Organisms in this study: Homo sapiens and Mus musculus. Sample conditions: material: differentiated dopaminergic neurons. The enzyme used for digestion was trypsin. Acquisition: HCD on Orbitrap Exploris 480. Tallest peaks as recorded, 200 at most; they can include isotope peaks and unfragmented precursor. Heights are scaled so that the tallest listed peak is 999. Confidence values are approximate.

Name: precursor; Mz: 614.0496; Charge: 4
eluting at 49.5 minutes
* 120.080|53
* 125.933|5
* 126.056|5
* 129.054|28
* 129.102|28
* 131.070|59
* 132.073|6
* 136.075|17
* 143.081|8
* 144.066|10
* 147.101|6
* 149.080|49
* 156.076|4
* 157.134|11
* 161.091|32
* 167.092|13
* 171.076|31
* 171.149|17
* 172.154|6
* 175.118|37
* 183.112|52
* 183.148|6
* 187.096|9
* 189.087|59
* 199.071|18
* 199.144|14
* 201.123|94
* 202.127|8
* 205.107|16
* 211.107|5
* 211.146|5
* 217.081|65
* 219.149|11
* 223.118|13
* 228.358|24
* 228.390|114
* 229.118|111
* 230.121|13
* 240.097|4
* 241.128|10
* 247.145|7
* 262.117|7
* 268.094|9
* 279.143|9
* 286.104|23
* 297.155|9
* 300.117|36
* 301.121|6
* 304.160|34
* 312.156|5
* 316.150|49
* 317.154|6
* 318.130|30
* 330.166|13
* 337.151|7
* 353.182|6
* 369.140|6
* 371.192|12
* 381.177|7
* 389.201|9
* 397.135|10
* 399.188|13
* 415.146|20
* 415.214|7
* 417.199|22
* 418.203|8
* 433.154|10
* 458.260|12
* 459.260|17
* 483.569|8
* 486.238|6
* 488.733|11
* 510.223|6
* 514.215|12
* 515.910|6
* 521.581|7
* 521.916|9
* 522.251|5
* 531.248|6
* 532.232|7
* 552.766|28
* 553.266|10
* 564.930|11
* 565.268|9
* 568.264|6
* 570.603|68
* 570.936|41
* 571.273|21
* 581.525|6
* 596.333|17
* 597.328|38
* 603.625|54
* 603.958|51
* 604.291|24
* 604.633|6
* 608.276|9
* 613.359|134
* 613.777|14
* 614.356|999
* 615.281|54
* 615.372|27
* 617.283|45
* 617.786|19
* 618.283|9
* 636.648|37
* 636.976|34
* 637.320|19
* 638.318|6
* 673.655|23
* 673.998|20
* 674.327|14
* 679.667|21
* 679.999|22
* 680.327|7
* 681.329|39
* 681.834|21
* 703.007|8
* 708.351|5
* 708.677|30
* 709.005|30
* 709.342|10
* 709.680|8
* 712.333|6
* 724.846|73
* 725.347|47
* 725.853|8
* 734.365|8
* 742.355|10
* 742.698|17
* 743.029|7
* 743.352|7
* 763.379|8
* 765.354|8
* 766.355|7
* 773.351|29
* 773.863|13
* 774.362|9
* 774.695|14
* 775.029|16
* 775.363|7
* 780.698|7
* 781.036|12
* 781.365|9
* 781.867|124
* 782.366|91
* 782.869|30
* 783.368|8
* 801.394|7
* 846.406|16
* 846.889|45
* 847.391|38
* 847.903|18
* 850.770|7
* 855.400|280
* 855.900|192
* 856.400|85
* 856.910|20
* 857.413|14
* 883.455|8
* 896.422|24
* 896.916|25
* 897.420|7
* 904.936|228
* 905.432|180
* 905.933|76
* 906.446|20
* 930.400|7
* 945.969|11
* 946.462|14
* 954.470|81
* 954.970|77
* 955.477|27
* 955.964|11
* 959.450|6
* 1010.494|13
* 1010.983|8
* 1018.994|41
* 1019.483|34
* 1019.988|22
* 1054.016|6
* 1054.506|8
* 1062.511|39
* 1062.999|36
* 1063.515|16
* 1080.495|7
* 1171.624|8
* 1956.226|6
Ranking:
1. LDTSEVVFNSKEQGSWGREER: 99%
PTMs: none
Chemical formula: C104H161N31O38
Bond coverage: 16 of 20
Protein match: Galectin-7 (LGALS7, P47929)
Position in protein: 55-75
Species: Homo sapiens
Order not fixed by the main ion series: G14-R18
Matched peaks:
855.400 y_14 2+
904.936 y_15 2+
855.900 y_14 2+ isotope
905.432 y_15 2+ isotope
781.867 y_13 2+
229.118 b_2
201.123 a_2
782.366 y_13 2+ isotope
856.400 y_14 2+ 2nd isotope
954.470 y_16 2+
954.970 y_16 2+ isotope
905.933 y_15 2+ 2nd isotope
724.846 y_12 2+
570.603 y_14 3+
217.081 DT internal
189.087 TS internal
603.625 y_15 3+
120.080 imm(F)
603.958 y_15 3+ isotope
316.150 SEV internal
725.347 y_12 2+ isotope
617.283 y_10 2+
846.889 y_14-NH3 2+
1018.994 y_17 2+
570.936 y_14 3+ isotope
681.329 y_11 2+
1062.511 y_18 2+
847.391 y_14-NH3 2+ isotope
636.648 y_16 3+
175.118 y_1
300.117 TSE-H2O internal
304.160 y_2
161.091 TS-CO internal
171.076 TS-H2O internal
782.869 y_13 2+ 2nd isotope
318.130 TSE internal
708.677 y_18 3+
709.005 y_18 3+ isotope
773.351 y_13-NH3 2+
552.766 y_9 2+
955.477 y_16 2+ 2nd isotope
896.916 y_15-NH3 2+ isotope
604.291 y_15 3+ 2nd isotope
896.422 y_15-NH3 2+
417.199 b_4
679.999 y_17 3+ isotope
681.834 y_11 2+ isotope
679.667 y_17 3+
571.273 y_14 3+ 2nd isotope
617.786 y_10 2+ isotope
199.071 DT-H2O internal
171.149 VV-CO internal
846.406 y_14-H2O 2+
199.144 VV internal
399.188 b_4-H2O
330.166 b_3
230.121 b_2 isotope
781.036 y_20 3+ isotope
219.149 VF-CO internal
488.733 y_8 2+
433.154 DTSE internal
553.266 y_9 2+ isotope
709.342 y_18 3+ 2nd isotope
742.355 y_19 3+
521.916 y_13 3+ isotope
618.283 y_10 2+ 2nd isotope
781.365 y_20 3+ 2nd isotope
608.276 y_10-H2O 2+
389.201 a_4
783.368 y_13 2+ 3rd isotope
709.680 y_18 3+ 3rd isotope
725.853 y_12 2+ 2nd isotope
202.127 a_2 isotope
418.203 b_4 isotope
483.569 y_12 3+
1010.983 b_18 2+
897.420 y_15-NH3 2+ 2nd isotope
247.145 VF internal
262.117 FN internal
780.698 y_20 3+
521.581 y_13 3+
317.154 SEV internal isotope
301.121 TSE-H2O internal isotope
172.154 VV-CO internal isotope
522.251 y_13 3+ 2nd isotope
312.156 b_3-H2O
211.107 b_2-H2O